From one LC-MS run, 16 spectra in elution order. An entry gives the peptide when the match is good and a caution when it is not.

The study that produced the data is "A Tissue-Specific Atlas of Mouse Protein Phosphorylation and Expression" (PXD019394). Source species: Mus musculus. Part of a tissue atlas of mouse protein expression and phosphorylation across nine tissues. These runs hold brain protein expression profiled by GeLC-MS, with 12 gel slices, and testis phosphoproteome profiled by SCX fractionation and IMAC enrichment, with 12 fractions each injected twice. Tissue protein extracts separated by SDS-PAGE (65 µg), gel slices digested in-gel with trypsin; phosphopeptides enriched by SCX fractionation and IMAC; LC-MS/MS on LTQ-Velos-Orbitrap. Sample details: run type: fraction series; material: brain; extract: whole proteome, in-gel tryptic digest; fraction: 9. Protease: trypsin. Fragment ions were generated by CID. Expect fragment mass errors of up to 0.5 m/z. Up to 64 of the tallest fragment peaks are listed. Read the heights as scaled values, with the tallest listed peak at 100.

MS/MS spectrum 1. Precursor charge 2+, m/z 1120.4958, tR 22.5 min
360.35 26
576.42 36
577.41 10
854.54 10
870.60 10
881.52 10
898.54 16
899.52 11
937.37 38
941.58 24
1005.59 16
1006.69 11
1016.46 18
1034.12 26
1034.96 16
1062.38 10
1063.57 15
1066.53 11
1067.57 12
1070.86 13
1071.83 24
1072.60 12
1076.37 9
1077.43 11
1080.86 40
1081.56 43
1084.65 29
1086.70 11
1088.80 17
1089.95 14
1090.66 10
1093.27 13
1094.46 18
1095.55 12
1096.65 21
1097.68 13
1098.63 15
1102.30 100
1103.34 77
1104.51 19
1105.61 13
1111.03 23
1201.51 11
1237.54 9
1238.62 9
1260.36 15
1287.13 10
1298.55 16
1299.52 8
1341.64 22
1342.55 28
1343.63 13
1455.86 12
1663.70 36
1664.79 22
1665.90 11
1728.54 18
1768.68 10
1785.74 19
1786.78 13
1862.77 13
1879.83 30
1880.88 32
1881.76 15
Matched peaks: y_3 at 360.35; y_5 at 576.42; y_5+i at 577.41; y_7 at 854.54; b_10 at 898.54; b_10+i at 899.52; y_18(2+) at 937.37; y_8 at 941.58; y_19(2+) at 1005.59; y_20(2+) at 1034.12; y_21(2+) at 1084.65; p-H2O(2+) at 1111.03; y_11-NH3 at 1237.54; y_11-NH3+i at 1238.62; b_14 at 1298.55; b_14+i at 1299.52; y_12 at 1341.64; b_17 at 1663.70; b_17+i at 1664.79; y_17 at 1785.74; y_17+i at 1786.78; b_19-NH3 at 1862.77; b_19 at 1879.83; b_19+i at 1880.88
Proposed sequence: ATGHSGGGC(+57.02)ISQGQSYDTDKGR selected as M+1
P(correct): 85%
Next best: ATGHSGGGC(+57.02)ISQGQ(+0.98)SYDTDKGR [10%]
The extra dalton could be deamidation or an isotope peak.
PTMs: carbamidomethylation on C9
From protein: Ketosamine-3-kinase (Fn3krp, Q8K274)
Observed mass: 2238.977 Da (M+1 peak)
Order taken from the database: G6-I10, S11-Q14, Y16-D17, T18-D19, K20-R22

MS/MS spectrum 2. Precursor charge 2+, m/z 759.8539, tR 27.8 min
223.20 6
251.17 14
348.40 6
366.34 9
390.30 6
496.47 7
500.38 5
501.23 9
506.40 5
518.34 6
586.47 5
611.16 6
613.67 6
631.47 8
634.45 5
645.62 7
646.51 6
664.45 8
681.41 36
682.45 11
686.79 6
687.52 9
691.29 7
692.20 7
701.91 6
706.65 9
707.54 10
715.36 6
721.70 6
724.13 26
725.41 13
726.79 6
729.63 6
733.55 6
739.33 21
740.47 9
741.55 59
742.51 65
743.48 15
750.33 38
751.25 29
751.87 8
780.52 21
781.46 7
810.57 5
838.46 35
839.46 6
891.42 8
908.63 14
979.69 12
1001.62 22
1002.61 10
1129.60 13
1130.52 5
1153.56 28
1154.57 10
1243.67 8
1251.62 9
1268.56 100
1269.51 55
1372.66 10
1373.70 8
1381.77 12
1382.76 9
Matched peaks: a_2 at 223.20; b_2 at 251.17; b_3-H2O at 348.40; b_3 at 366.34; y_3 at 390.30; y_4-H2O at 500.38; y_4-NH3 or b_8(2+) at 501.23; y_4 at 518.34; b_5 at 611.16; y_5-NH3 at 664.45; y_5 at 681.41; y_5+i at 682.45; b_6 at 739.33; b_6+i at 740.47; y_6 at 780.52; y_6+i at 781.46; a_7 at 810.57; b_7 at 838.46; b_7+i at 839.46; y_7-NH3 at 891.42; y_7 at 908.63; y_8 at 979.69; b_8 at 1001.62; b_8+i at 1002.61; b_9 at 1129.60; b_9+i at 1130.52; y_9 at 1153.56; y_9+i at 1154.57; b_10 at 1243.67; y_10-NH3 at 1251.62; y_10 at 1268.56; y_10+i at 1269.51; b_11 at 1372.66; b_11+i at 1373.70; y_11 at 1381.77; y_11+i at 1382.76
Proposed sequence: HIDC(+71.04)AQVYQNEK
P(correct): 90%
PTMs: propionamide on C4
From protein: Aldo-keto reductase family 1 member B1 (Akr1b1, P45376)
Observed mass: 1517.693 Da
Order taken from the database: none

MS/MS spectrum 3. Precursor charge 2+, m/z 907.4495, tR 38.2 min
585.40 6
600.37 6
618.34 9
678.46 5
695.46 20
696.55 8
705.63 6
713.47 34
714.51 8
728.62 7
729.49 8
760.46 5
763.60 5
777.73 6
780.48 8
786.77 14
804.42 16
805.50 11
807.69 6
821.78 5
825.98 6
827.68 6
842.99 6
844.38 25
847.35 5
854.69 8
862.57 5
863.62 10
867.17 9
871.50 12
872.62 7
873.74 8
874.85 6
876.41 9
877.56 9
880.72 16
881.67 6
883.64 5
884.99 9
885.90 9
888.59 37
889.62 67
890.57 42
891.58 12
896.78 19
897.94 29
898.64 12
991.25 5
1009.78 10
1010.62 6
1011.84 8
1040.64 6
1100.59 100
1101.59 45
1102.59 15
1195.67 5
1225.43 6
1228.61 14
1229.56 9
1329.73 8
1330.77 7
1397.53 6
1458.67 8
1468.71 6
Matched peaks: b_6 at 585.40; y_6-H2O at 600.37; y_6 at 618.34; b_7-H2O at 695.46; b_7-H2O+i at 696.55; b_7 at 713.47; b_7+i at 714.51; y_7-H2O at 729.49; y_8 at 804.42; y_17(2+) at 871.50; p-H2O(2+) at 897.94; y_11 at 1100.59; y_11+i at 1101.59; b_12 at 1195.67; y_12 at 1228.61; y_12+i at 1229.56; y_13 at 1329.73; y_13+i at 1330.77; y_14 at 1458.67; b_15 at 1468.71
Proposed sequence: AVAIETQPAQGESDAVAR selected as M+1
P(correct): 80%
Next best: AVAIETQPAQ(+0.98)GESDAVAR [5%]
From protein: Microtubule-associated protein 6 (Map6, Q7TSJ2)
Observed mass: 1812.884 Da (M+1 peak)

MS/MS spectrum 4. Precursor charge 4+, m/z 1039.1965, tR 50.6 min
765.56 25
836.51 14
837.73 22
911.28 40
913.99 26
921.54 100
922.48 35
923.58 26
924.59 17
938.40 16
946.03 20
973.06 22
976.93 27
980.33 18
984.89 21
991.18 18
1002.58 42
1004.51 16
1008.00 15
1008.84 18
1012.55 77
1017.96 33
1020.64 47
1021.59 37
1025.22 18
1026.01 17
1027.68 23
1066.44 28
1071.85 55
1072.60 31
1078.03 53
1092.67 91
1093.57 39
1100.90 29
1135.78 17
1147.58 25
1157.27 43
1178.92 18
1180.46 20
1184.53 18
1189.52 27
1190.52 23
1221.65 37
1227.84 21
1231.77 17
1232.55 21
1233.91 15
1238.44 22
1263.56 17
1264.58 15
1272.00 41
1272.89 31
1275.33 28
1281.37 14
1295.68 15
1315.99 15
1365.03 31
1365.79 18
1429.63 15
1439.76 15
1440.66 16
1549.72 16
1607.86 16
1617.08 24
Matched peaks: b_6 at 765.56; b_7 at 836.51; y_7 at 921.54; y_7+i at 922.48; b_17(2+) at 984.89; y_18(2+) at 1092.67; y_19(2+) at 1157.27; y_20(2+) at 1221.65; y_21(2+) at 1272.00; b_11 at 1295.68; y_23(2+) at 1365.03; y_11 at 1429.63
Proposed sequence: LM(+15.99)EVLYASDEQEGQTEEPEAEEQAHDQQPQQQEEY selected as M+2
P(correct): 80%
Observed mass: 4152.757 Da (M+2 peak)

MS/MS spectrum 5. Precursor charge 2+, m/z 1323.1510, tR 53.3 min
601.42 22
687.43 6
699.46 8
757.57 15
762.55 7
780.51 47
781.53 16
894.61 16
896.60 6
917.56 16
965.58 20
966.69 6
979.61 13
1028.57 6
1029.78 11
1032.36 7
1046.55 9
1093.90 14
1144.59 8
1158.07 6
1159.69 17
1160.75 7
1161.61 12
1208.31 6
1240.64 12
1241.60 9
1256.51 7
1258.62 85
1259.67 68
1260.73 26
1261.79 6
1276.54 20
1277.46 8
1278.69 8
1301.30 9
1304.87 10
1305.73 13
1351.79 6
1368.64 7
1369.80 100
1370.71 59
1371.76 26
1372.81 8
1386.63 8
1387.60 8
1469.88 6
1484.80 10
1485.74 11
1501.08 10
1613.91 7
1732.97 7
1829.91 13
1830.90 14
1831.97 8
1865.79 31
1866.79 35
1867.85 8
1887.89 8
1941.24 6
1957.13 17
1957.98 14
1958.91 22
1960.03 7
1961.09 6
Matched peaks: y_5 at 601.42; y_7 at 757.57; y_8 at 894.61; b_8-H2O at 896.60; y_9 at 965.58; y_9+i at 966.69; y_20(2+) at 1093.90; b_10 at 1144.59; y_21(2+) at 1158.07; y_11 at 1161.61; b_11-NH3 at 1256.51; y_12 at 1258.62; y_12+i at 1259.67; b_12-H2O at 1368.64; b_12 at 1386.63; b_12+i at 1387.60; y_14 at 1501.08; b_16-H2O at 1732.97; b_17 at 1887.89; y_18 at 1957.13; y_18+i at 1957.98
Proposed sequence: ISEETQPETEELPPVAHGVPITDR selected as M+1
P(correct): 85%
PTMs: none
From protein: Protein IMPACT (Impact, O55091)
Observed mass: 2644.287 Da (M+1 peak)
Order taken from the database: I1-E3, T5-Q6, P7-E10, E11-L12, P14-V15, G18-V19, P20-R24

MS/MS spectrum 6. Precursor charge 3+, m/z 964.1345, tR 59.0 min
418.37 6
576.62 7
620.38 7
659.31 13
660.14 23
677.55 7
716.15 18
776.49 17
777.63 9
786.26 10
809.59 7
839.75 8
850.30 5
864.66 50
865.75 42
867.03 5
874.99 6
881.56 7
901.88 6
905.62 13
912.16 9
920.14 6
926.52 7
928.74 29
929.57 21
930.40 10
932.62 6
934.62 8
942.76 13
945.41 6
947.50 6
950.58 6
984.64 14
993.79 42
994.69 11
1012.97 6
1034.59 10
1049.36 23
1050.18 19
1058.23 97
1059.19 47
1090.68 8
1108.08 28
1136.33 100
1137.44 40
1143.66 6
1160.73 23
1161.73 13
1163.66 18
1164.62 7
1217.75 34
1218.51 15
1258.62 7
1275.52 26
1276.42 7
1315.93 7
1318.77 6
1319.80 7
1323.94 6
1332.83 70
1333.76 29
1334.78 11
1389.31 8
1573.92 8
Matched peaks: y_3 at 418.37; b_5 at 620.38; b_6-H2O or y_12(2+) at 659.31; b_6 at 677.55; y_13(2+) at 716.15; b_7 at 776.49; b_7+i at 777.63; y_16(2+) at 864.66; b_8 at 905.62; y_18-H2O(2+) at 984.64; y_18(2+) at 993.79; y_9 or b_9 at 1034.59; y_19-H2O(2+) at 1049.36; y_19(2+) at 1058.23; y_21(2+) at 1136.33; b_10 at 1163.66; b_10+i at 1164.62; y_22(2+) at 1217.75; y_23(2+) at 1275.52; y_24-H2O(2+) at 1323.94; y_24(2+) at 1332.83; y_25(2+) at 1389.31; b_14 at 1573.92
Proposed sequence: LIDDYGVEEEPAELPEGTSLTVDN(+0.98)KR
P(correct): 90%
PTMs: deamidation on N24
From protein: Transcriptional activator protein Pur-alpha (Pura, P42669)
Observed mass: 2889.382 Da
Order taken from the database: P11-E13, P15-D23, N24-R26

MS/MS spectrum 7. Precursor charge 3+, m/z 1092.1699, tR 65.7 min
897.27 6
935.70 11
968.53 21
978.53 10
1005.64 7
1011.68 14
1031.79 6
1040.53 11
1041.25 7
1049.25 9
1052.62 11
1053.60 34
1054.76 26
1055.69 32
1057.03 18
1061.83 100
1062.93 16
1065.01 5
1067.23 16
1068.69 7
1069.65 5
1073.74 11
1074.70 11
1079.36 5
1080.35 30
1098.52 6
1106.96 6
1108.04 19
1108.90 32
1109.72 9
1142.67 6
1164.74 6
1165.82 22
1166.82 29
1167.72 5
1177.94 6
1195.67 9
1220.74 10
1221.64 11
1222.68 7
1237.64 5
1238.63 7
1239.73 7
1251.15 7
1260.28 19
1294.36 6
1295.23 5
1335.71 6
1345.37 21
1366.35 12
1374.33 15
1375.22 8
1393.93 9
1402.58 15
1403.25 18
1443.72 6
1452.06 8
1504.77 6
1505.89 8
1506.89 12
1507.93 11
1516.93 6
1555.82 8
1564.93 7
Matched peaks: y_23(3+) at 935.70; y_8 at 978.53; y_25(3+) at 1011.68; y_17(2+) at 1040.53; y_19(2+) or b_10 at 1195.67; y_20(2+) at 1260.28; y_22(2+) at 1345.37; y_23(2+) or b_12-H2O at 1402.58; y_24(2+) at 1452.06; y_25(2+) at 1516.93
Proposed sequence: ELEVN(+0.98)GIEFYPQKEFDEDLEDKTENDK
P(correct): 65%
Next best: ELEVNGIEFYPQKEFDEDLEDKTENDK selected as M+1 [10%]
The extra dalton could be deamidation or an isotope peak.
Observed mass: 3273.488 Da

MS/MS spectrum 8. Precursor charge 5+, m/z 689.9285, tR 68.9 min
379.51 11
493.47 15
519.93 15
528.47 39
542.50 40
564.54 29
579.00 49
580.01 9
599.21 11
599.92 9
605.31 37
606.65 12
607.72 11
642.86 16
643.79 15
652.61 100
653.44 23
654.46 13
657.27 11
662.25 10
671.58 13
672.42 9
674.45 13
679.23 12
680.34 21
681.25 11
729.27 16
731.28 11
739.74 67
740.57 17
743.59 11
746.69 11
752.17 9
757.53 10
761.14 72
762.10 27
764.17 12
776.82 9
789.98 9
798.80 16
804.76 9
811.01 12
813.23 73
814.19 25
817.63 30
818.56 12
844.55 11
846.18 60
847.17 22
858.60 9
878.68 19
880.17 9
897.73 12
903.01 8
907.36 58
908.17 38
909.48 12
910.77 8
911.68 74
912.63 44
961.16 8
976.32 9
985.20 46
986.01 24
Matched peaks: y_9(2+) at 528.47; y_10(2+) at 579.00; y_15(3+) at 605.31; y_11(2+) at 652.61; y_6 or y_19(3+) at 757.53; b_13(2+) at 761.14; b_14(2+) at 817.63; b_15(2+) at 846.18; y_14(2+) at 878.68; y_15(2+) at 907.36; b_16(2+) at 911.68; b_17(2+) at 985.20
Proposed sequence: EGSSHNWQHITDQIGMFC(+71.04)FTGLKPEQVER
P(correct): 40%
Observed mass: 3444.606 Da

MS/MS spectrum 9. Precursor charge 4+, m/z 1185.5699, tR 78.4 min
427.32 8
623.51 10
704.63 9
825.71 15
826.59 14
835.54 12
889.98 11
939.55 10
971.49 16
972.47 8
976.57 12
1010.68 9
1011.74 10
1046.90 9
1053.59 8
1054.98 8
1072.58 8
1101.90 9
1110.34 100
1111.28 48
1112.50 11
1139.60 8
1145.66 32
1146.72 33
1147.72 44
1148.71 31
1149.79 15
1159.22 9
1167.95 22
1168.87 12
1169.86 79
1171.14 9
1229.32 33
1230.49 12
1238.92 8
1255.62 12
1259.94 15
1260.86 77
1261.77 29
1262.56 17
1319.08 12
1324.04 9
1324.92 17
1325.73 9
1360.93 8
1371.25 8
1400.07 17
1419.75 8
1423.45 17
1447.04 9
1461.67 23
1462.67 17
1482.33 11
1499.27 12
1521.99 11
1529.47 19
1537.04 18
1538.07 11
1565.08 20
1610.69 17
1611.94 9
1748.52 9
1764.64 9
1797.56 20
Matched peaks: b_12(2+) at 704.63; b_14(2+) at 825.71; b_15(2+) at 889.98; b_8 at 939.55; y_8 at 976.57; b_9 at 1010.68; b_18(2+) at 1110.34; b_10 at 1147.72; b_10+i at 1148.71; b_19(2+) at 1159.22; b_32(3+) at 1255.62; y_22(2+) at 1260.86; b_22(2+) at 1324.92; y_24(2+) at 1400.07; b_36(3+) at 1423.45; b_27(2+) at 1565.08; y_13 at 1610.69; y_29(2+) at 1748.52
Proposed sequence: RIEVEQALAHPYLEQ(+0.98)YYDPSDEPIAEAPFKFDM(+15.99)ELDDLPK
P(correct): 55%
Next best: RIEVEQALAHPYLEQYYDPSDEPIAEAPFKFDM(+15.99)ELDDLPK selected as M+1 [30%]
The extra dalton could be deamidation or an isotope peak.
From protein: Mitogen-activated protein kinase 1 (Mapk1, P63085)
Observed mass: 4738.250 Da

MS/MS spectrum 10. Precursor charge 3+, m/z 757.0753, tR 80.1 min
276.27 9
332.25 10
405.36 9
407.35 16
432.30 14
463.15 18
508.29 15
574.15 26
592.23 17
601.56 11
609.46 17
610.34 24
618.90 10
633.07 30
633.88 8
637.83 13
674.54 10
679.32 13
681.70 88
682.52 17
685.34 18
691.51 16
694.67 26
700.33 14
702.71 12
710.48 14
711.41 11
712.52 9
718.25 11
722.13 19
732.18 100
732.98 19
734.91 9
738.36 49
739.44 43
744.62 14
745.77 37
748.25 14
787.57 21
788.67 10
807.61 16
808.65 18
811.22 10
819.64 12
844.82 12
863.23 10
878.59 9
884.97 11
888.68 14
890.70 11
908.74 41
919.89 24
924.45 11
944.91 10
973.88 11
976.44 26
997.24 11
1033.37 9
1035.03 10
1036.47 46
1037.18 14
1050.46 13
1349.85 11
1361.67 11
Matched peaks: y_4 at 432.30; y_11(2+) at 633.07; y_6 at 674.54; y_12(2+) at 681.70; b_7 at 694.67; y_13(2+) at 732.18; y_7 at 745.77; b_8 at 807.61; b_16(2+) at 863.23; b_9-H2O at 890.70; b_9 at 908.74; b_17(2+) at 919.89; b_18(2+) at 976.44; y_19(2+) at 1036.47; y_12 at 1361.67
Proposed sequence: VVPVADIITPN(+0.98)QFEAELLSGR
P(correct): 50%
Next best: VVPVADIITPNQ(+0.98)FEAELLSGR [35%]
Positional isomers that this scan does not fully resolve.
From protein: Pyridoxal kinase (Pdxk, Q8K183)
Observed mass: 2268.204 Da

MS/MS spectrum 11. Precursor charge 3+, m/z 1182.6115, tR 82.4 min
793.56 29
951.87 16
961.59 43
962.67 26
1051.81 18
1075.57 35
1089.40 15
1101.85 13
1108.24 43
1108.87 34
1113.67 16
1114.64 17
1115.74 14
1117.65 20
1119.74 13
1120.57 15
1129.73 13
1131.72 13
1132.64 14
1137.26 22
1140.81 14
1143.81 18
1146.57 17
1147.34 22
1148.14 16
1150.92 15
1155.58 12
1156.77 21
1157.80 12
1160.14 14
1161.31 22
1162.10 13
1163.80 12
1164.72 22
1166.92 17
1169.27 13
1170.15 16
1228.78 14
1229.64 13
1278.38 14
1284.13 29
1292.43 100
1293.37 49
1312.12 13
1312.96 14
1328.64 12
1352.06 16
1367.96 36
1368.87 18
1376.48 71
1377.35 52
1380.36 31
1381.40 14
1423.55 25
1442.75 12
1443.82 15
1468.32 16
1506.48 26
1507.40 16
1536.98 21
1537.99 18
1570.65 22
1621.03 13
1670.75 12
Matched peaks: y_7 at 793.56; y_9 at 961.59; y_9+i at 962.67; b_11 at 1113.67; b_21(2+) at 1114.64; y_10 at 1117.65; b_12 or y_11-H2O at 1228.78; b_24(2+) at 1292.43; y_25(2+) at 1352.06; b_26-H2O(2+) at 1367.96; b_26(2+) at 1376.48; y_26(2+) at 1380.36; b_14 at 1442.75
Proposed sequence: NVC(+57.02)IVLSGGNVDLTSLN(+0.98)WVGQAERPAPYQTVSV selected as M+1
P(correct): 20%
Next best: NVC(+57.02)IVLSGGN(+0.98)VDLTSLNWVGQAERPAPYQTVSV selected as M+1 [5%]; NVC(+57.02)IVLSGGNVDLTSLNWVGQAERPAPYQTVSV selected as M+2 [5%]
The extra dalton could be deamidation or an isotope peak.
Observed mass: 3544.813 Da (M+1 peak)

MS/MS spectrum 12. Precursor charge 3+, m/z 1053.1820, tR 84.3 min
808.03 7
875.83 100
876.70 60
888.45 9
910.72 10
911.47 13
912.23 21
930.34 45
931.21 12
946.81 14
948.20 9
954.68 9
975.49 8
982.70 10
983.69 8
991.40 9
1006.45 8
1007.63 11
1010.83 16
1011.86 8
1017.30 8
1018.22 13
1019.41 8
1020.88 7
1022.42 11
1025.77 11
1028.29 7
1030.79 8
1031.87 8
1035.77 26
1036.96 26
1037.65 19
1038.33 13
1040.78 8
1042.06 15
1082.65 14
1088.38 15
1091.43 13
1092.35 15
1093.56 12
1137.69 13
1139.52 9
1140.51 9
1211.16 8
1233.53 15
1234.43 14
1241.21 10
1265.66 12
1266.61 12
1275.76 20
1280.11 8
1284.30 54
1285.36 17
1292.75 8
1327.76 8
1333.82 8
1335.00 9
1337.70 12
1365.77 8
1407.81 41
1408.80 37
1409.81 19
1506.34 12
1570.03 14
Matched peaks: y_15(2+) at 875.83; y_16(2+) at 911.47; b_8 at 982.70; y_9 at 1006.45; y_19(2+) at 1088.38; y_10 at 1137.69; y_11 at 1265.66; y_11+i at 1266.61; b_12 at 1407.81; b_12+i at 1408.80; b_26(2+) at 1506.34
Proposed sequence: SLLVVHFWAPWAPQ(+0.98)C(+57.02)VQMNDVM(+15.99)AELAK
P(correct): 45%
Next best: SLLVVHFWAPWAPQC(+57.02)VQM(+15.99)N(+0.98)DVMAELAK [10%]; SLLVVHFWAPWAPQ(+0.98)C(+57.02)VQM(+15.99)NDVMAELAK [5%]; SLLVVHFWAPWAPQC(+57.02)VQ(+0.98)M(+15.99)NDVMAELAK [5%]
Positional isomers that this scan does not fully resolve.
Observed mass: 3156.524 Da

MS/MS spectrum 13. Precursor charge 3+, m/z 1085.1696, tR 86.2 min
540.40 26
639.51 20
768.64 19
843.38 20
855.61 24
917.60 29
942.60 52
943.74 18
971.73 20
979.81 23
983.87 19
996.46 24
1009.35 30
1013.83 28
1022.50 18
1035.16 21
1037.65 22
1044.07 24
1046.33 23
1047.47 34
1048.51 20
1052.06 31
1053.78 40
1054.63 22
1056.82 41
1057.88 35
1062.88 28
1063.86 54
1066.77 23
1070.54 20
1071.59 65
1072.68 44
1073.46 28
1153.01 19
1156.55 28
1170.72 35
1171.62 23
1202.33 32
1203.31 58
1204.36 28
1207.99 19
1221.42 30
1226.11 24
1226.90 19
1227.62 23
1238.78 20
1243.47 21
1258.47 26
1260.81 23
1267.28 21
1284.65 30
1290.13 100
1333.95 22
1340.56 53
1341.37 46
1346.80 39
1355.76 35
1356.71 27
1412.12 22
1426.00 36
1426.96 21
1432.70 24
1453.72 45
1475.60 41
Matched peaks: y_4 at 540.40; y_5 at 639.51; y_6 at 768.64; y_15(2+) at 843.38; y_7 at 855.61; y_8 at 942.60; y_8+i at 943.74; y_27(3+) at 1009.35; y_9 at 1071.59; y_9+i at 1072.68; b_21(2+) at 1156.55; y_10 at 1170.72; y_10+i at 1171.62; y_22(2+) at 1221.42; b_11 at 1227.62; y_23(2+) at 1290.13; b_12 at 1340.56; b_12+i at 1341.37; y_24(2+) at 1346.80; y_25(2+) at 1412.12; b_26(2+) at 1426.00; b_13 at 1453.72; b_27(2+) at 1475.60
Proposed sequence: DLAMMIHDQGDLIDSIEAN(+0.98)VESSEVHVER
P(correct): 65%
Observed mass: 3252.487 Da

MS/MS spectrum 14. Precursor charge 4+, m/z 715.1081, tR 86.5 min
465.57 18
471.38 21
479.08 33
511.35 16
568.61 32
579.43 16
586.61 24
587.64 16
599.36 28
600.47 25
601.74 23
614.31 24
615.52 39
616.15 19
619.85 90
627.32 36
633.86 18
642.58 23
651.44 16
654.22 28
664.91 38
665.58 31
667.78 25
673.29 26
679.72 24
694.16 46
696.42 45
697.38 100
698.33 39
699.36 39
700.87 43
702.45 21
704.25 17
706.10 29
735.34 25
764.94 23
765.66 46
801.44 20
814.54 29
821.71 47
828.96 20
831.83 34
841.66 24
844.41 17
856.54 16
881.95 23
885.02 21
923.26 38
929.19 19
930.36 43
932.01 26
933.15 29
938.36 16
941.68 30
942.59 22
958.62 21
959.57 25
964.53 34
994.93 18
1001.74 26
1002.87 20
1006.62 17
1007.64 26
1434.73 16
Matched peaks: y_14(2+) at 700.87; y_16(2+) at 764.94; y_17(2+) at 814.54; y_19(2+) at 923.26; y_8 at 930.36; b_8 at 941.68; b_8+i at 942.59; y_20(2+) at 958.62; y_9 at 1001.74; y_9+i at 1002.87
Proposed sequence: SPFYVSFLAGC(+57.02)VAGSAAAVAVNPC(+57.02)DVVK selected as M+1
P(correct): 85%
PTMs: carbamidomethylation on C11 and carbamidomethylation on C24
From protein: Mitochondrial glutamate carrier 1 (Slc25a22, Q9D6M3)
Observed mass: 2856.403 Da (M+1 peak)
Order taken from the database: S1-L8, G10-C11, A13-G14, S15-V19, V21-K28

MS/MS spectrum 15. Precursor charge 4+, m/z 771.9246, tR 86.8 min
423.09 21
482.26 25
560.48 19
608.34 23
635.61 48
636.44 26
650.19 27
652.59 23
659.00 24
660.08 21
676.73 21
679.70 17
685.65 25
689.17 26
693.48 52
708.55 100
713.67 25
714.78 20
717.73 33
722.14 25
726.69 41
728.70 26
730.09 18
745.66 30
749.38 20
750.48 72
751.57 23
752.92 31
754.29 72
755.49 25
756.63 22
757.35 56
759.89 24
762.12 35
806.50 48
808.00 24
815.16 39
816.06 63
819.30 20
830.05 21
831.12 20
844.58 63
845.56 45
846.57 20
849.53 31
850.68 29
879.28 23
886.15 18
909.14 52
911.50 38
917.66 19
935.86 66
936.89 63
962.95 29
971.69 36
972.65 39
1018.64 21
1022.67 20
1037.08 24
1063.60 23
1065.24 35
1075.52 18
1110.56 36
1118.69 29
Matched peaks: b_6 or y_11(2+) at 635.61; b_12(2+) at 659.00; y_5 at 693.48; y_13(2+) at 728.70; y_6 at 750.48; y_6+i at 751.57; b_15(2+) at 815.16; y_7 at 849.53; y_9 at 1075.52; y_20(2+) at 1110.56
Proposed sequence: ALSHILQTPIEILQADAPPIIVGEEYPR selected as M+1
P(correct): 40%
Observed mass: 3083.669 Da (M+1 peak)

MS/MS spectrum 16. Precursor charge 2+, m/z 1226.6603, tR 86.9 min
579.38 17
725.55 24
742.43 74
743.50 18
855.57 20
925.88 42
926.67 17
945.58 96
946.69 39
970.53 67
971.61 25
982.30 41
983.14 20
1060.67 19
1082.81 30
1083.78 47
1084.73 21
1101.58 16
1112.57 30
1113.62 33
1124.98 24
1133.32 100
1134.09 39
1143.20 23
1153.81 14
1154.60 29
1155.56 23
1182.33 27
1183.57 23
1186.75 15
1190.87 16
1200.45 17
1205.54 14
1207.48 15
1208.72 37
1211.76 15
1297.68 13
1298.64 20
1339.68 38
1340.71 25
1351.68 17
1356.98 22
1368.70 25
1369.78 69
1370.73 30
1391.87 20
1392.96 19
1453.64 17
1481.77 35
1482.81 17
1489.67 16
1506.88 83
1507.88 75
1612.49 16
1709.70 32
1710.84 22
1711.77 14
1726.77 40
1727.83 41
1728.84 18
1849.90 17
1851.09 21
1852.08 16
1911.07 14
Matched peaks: y_17(2+) at 925.88; y_9 or b_8 at 945.58; y_18(2+) at 982.30; y_10 at 1060.67; b_9 at 1082.81; y_13-H2O at 1351.68; y_13 at 1369.78; y_13+i at 1370.73; b_12 at 1391.87; b_12+i at 1392.96; y_14 at 1506.88; y_14+i at 1507.88; y_17 at 1849.90; y_17+i at 1851.09
Proposed sequence: LLFDIPVFHPLVDPTSGELDVK selected as M+1
P(correct): 85%
PTMs: none
From protein: AKT-interacting protein (Aktip, Q64362)
Observed mass: 2451.306 Da (M+1 peak)
Order taken from the database: L1-D4, P6-F8, P10-V12, D13-K22